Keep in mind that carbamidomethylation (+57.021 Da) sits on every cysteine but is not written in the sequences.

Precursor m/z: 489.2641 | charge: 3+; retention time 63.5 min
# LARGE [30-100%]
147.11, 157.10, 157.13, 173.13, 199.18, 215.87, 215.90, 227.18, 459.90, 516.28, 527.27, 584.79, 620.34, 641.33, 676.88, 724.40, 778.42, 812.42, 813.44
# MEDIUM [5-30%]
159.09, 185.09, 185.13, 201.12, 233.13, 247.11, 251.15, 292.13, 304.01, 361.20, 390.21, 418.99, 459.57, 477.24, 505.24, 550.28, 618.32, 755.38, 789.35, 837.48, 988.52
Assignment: ALLDLQGHLDGASR - high
Mods: none
Molecular formula: C62H104N20O21
Precursor mass error: +1.3 ppm
Bonds covered: 7 of 13
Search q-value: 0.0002
Annotated peaks:
157.13  a2
185.13  b2
390.21  y4
505.24  y5
527.27  y10^2
584.79  y11^2
618.32  y6
641.33  y12^2
755.38  y7

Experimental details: Material from Bos taurus was analysed. Recorded for this sample: material: hypothalamic arcuate nucleus. Protein digestion was performed with trypsin. Which instrument and fragmentation? Q Exactive HF and HCD.